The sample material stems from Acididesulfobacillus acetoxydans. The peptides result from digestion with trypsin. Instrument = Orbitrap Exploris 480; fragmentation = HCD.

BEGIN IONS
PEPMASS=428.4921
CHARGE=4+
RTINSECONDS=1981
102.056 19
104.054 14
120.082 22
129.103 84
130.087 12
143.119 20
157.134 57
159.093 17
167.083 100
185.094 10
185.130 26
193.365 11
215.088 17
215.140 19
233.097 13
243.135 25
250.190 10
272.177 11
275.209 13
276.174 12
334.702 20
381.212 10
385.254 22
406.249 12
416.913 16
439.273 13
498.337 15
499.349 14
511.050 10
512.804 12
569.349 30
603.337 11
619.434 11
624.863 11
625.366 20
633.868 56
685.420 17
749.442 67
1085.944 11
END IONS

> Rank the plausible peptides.
1. EMALELFKPFVMKK | very strong

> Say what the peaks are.
y1-H2O 129.103 | y6 749.442 | y10²⁺ 633.868 | y9²⁺ 569.349 | F immonium 120.082 | y10-NH3²⁺ 625.366 | a1 102.056 | M immonium 104.054 | y7²⁺ 439.273 | y2 275.209 | a2 233.097 | y3 406.249 | y1-NH3 130.087 | y8²⁺ 512.804 | int(PFVMK) 603.337 | y10-H2O²⁺ 624.863

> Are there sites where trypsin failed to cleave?
Count: 1. Location: after K13.

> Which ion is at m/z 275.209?
The peak at m/z 275.209 is assigned to y2, which represents the last 2 residues (KK), charge 1+.

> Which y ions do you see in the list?
y2, y3, y6, y7, y8, y9 and y10.